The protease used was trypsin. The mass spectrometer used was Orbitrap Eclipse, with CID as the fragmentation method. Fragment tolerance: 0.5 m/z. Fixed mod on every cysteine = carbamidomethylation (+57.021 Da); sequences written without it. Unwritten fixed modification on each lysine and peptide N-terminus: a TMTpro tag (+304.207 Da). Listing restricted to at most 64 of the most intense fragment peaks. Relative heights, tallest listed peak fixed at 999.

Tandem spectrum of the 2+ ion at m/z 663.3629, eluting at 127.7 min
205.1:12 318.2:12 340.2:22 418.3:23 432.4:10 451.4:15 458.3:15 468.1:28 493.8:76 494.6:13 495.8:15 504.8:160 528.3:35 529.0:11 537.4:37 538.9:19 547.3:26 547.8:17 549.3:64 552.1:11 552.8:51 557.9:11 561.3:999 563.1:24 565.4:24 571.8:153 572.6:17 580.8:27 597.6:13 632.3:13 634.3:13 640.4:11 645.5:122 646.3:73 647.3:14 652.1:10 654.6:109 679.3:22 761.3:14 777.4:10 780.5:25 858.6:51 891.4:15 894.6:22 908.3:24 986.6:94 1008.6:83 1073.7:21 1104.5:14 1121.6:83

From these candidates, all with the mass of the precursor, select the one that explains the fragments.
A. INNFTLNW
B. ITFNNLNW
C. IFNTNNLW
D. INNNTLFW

Option C. Ion matches (b and y): 7 for A, 7 for B, 13 for C and 5 for D.

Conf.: 0.99
Interpreted peaks: 318.2 = y2; 418.3 = b1; 528.3 = y4-H2O; 537.4 = a2; 547.3 = b2-H2O; 565.4 = b2; 654.6 = p-H2O++; 780.5 = b4; 894.6 = b5; 908.3 = y7; 1008.6 = b6; 1121.6 = b7